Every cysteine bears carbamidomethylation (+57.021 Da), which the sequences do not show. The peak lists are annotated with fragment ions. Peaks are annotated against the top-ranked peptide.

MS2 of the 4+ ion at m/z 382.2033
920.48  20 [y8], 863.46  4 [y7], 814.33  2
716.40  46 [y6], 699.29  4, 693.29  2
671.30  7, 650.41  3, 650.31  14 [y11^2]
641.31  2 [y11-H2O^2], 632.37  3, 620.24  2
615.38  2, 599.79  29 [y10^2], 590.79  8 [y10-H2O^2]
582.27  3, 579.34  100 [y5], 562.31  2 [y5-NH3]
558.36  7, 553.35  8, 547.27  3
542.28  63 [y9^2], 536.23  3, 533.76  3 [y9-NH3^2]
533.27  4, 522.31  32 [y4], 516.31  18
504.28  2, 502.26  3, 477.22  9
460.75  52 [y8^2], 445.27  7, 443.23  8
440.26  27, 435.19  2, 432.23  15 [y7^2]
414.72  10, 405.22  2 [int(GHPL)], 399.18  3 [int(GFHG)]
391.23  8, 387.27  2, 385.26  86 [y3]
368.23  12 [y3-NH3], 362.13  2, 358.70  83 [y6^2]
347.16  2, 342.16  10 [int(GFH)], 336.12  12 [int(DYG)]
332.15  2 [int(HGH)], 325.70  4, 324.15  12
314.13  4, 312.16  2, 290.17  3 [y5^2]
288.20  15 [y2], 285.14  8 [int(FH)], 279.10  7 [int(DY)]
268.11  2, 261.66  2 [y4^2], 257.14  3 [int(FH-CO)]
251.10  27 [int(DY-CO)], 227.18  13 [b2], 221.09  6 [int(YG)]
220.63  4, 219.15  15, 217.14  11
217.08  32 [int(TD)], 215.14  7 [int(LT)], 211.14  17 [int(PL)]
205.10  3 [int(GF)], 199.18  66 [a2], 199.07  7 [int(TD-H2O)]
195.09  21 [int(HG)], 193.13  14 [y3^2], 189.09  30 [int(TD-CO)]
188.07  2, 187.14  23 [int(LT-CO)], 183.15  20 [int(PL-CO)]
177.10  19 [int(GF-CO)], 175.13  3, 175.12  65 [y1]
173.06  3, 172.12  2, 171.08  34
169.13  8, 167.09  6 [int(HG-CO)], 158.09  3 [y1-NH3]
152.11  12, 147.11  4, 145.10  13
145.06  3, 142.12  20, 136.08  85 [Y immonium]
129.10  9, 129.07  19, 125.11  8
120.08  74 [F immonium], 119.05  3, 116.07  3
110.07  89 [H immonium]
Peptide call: ILTDYGFHGHPLR
Confidence: 0.99
PTMs: none; Mass error: +0.2 ppm; Intensity explained: 78%; Protein: NADH-quinone oxidoreductase subunit C (nuoC, Q9A6X2)

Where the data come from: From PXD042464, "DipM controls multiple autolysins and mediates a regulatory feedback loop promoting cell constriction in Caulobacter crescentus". The sample is from Caulobacter vibrioides. Recorded for this sample: strain: NA1000 derivative; material: cells; extract: anti-FLAG co-immunoprecipitation after formaldehyde crosslinking. The peptides come from proteins digested with trypsin. Fragmentation by HCD; spectra measured on Q Exactive Plus.